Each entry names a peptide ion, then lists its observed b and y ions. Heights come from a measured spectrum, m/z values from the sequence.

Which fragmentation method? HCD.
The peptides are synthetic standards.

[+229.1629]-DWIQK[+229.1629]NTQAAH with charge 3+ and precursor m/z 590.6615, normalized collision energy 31
156.077   100 y1
227.114   20 y2
298.151   8 y3
345.197   9 b1
531.276   4 b2
565.342   13 b5^2+
620.354   1 y9^2+
622.364   12 b6^2+
644.361   5 b3
672.887   14 b7^2+
713.394   3 y10^2+
736.917   36 b8^2+
772.435   61 b9^2+
807.954   82 b10^2+

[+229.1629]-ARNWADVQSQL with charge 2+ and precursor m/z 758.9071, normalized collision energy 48
132.102   10 y1
301.207   11 b1
414.738   9 b5^2+
457.308   10 b2
472.251   100 b6^2+
521.785   3 b7^2+
571.351   6 b3
585.815   3 b8^2+
629.331   1 b9^2+
757.431   4 b4
828.468   6 b5
943.495   38 b6
1042.563   2 b7

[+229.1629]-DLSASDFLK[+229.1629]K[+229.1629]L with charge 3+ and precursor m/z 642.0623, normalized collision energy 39
345.197   96 b1
423.812   10 y3^2+
458.281   35 b2
480.355   8 y4^2+
489.360   35 y2
545.313   33 b3
553.889   100 y5^2+
611.402   6 y6^2+
616.350   19 b4
654.918   10 y7^2+
690.437   13 y8^2+
703.382   13 b5
718.414   20 b9^2+
733.953   23 y9^2+
790.495   26 y10^2+
818.409   85 b6
846.618   10 y3
959.702   4 y4
965.478   17 b7
1078.562   12 b8
1308.829   6 y7

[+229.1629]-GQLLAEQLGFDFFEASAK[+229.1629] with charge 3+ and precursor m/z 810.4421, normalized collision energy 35
376.276   100 y1
415.250   11 b2
447.313   85 y2
528.334   35 b3
534.345   76 y3
605.382   67 y4
641.418   62 b4
712.456   64 b5
734.425   56 y5
841.498   50 b6
881.493   34 y6
969.557   79 b7
1028.561   16 y7
1082.641   27 b8
1139.662   25 b9
1143.588   10 y8
1286.731   9 b10
1290.657   3 y9
1347.678   9 y10
1401.758   15 b11
1460.762   4 y11
1548.826   4 b12

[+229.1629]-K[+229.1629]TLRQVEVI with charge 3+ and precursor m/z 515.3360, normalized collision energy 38
132.102   21 y1
231.170   13 y2
294.218   5 b1^2+
344.742   4 b2^2+
401.284   4 b3^2+
479.334   11 b4^2+
543.363   4 b5^2+
592.898   11 b6^2+
657.419   100 b7^2+
706.953   16 b8^2+
743.441   1 y6
856.525   3 y7
957.573   4 y8

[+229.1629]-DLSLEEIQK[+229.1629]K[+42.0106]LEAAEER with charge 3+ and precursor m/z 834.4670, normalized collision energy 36
175.119   68 y1
304.162   100 y2
345.197   68 b1
433.204   6 y3
458.281   29 b2
504.241   12 y4
545.313   36 b3
575.278   50 y5
658.397   25 b4
672.888   12 y9^2+
704.321   24 y6
736.917   18 y10^2+
757.945   34 b9^2+
787.440   48 b5
793.459   36 y11^2+
817.405   26 y7
842.998   48 b10^2+
857.980   17 y12^2+
899.540   29 b11^2+
916.482   54 b6
922.502   12 y13^2+
964.061   57 b12^2+
979.044   8 y14^2+
987.511   27 y8
999.580   25 b13^2+
1022.560   20 y15^2+
1029.567   18 b7
1035.098   18 b14^2+
1079.102   34 y16^2+
1099.620   29 b15^2+
1157.625   14 b8
1164.141   27 b16^2+
1344.768   5 y9

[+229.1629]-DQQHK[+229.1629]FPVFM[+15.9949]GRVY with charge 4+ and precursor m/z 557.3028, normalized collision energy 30
182.081   2 y1
345.197   8 b1
365.882   100 b5^3+
369.690   24 b4^2+
394.692   4 y6^2+
414.905   99 b6^3+
447.256   11 b7^3+
473.256   4 b2
480.278   42 b8^3+
492.752   16 y8^2+
494.272   7 y4
529.301   7 b9^3+
542.632   2 y11^3+
548.319   23 b5^2+
566.286   3 y9^2+
578.313   4 b10^3+
601.314   12 b3
621.853   23 b6^2+
641.308   5 y5
719.914   3 b8^2+
744.915   4 y10^2+
788.376   12 y6
887.444   3 y7
984.497   10 y8
1131.566   2 y9